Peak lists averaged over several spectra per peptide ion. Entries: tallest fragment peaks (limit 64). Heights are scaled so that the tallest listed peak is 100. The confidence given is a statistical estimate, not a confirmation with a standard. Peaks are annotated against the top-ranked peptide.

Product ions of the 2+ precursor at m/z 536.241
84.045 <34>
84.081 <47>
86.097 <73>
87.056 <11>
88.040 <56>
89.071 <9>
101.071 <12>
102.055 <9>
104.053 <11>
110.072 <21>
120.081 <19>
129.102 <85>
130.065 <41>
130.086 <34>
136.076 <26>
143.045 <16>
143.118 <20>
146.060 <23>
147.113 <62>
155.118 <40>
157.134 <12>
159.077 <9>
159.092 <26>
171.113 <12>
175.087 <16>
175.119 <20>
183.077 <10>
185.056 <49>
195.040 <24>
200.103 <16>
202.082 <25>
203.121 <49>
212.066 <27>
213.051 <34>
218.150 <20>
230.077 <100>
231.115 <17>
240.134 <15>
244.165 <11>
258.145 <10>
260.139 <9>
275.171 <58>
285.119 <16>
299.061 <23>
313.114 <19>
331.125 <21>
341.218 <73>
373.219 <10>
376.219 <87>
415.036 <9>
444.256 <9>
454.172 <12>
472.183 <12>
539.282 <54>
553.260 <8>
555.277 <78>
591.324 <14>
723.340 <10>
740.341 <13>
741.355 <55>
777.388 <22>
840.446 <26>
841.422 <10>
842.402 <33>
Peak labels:
147.113,y1+
218.150,y2+
275.171,y3+
376.219,y4+
555.277,y5+
741.355,y6+
842.402,y7+
230.077,b2+
331.125,b3+
129.102,y1-H2O+
130.086,y1-NH3+
258.145,y3-NH3+
723.340,y6-H2O+
212.066,b2-H2O+
213.051,b2-NH3+
313.114,b3-H2O+
88.040,a1+
202.082,a2+
159.077,TG internal
84.081,imm. K-NH3
87.056,imm. N
136.076,imm. Y
159.092,imm. W
Top candidate: DNTWY(+15.99)TGAK (near certain, 99%)
Molecular formula: C47H66N12O17 | Calculated monoisotopic mass: 1070.4669 Da | Bond coverage: 7 of 8 | Protein's organism: Escherichia coli

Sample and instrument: Source organism: Escherichia coli. Fragmentation type: HCD.